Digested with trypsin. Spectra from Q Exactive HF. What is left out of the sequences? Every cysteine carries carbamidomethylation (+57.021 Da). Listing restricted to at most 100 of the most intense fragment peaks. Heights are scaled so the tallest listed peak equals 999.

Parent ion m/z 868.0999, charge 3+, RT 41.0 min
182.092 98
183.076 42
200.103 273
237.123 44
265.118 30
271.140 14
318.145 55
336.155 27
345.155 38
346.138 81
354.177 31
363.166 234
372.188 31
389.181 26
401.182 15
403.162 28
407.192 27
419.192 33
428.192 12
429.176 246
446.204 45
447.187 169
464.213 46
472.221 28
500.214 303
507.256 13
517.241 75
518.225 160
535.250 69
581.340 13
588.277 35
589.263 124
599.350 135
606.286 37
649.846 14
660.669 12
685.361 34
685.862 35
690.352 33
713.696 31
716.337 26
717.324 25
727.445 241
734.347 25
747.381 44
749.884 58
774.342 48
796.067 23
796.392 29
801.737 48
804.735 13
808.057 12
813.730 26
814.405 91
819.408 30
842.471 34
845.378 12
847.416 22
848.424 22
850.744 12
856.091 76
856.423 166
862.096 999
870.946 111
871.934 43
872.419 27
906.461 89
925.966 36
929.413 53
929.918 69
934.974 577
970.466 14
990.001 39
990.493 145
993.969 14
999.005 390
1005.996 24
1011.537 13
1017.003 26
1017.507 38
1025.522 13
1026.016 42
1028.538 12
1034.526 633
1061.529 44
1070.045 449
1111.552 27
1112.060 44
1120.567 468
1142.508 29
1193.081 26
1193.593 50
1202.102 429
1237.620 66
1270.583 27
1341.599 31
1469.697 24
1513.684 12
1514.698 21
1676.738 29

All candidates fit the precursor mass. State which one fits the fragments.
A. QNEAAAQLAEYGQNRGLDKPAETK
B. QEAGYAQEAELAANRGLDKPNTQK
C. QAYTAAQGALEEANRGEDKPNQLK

C fits best.

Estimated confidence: confident
Matched peaks: 599.350 [y5], 727.445 [y6 +K], 842.471 [y7 +D], 1028.538 [y9 +GE], 649.846 [y11++ +NR], 685.361 [y12++ +A], 749.884 [y13++ +E], 814.405 [y14++ +E], 870.946 [y15++ +L], 906.461 [y16++ +A], 934.974 [y17++ +G], 999.005 [y18++ +Q], 1034.526 [y19++ +A], 1070.045 [y20++ +A], 1120.567 [y21++ +T], 747.381 [y21+++], 1202.102 [y22++ +Y], 801.737 [y22+++], 1237.620 [y23++ +A], 200.103 [b2 +QA], 363.166 [b3 +Y], 464.213 [b4 +T], 535.250 [b5 +A], 606.286 [b6 +A], 734.347 [b7 +Q], 925.966 [y17-H2O++], 990.001 [y18-H2O++], 990.493 [y18-NH3++], 1025.522 [y19-H2O++], 1026.016 [y19-NH3++], 1061.529 [y20-NH3++], 1111.552 [y21-H2O++], 1112.060 [y21-NH3++], 1193.081 [y22-H2O++], 1193.593 [y22-NH3++], 182.092 [b2-H2O], 183.076 [b2-NH3], 345.155 [b3-H2O], 346.138 [b3-NH3], 446.204 [b4-H2O], 447.187 [b4-NH3], 517.241 [b5-H2O], 518.225 [b5-NH3], 588.277 [b6-H2O], 589.263 [b6-NH3], 716.337 [b7-H2O], 717.324 [b7-NH3], 774.342 [b8-NH3], 845.378 [b9-NH3], 929.413 [b18-H2O++], 929.918 [b18-NH3++], 993.969 [b19-NH3++], 507.256 [a5], 862.096 [p-H2O+++], 237.123 [internal YT-CO], 265.118 [internal YT], 271.140 [internal AAQ], 318.145 [internal AYT-H2O], 336.155 [internal AYT], 372.188 [internal TAAQ], 407.192 [internal AYTA], 685.862 [y12++ isotope]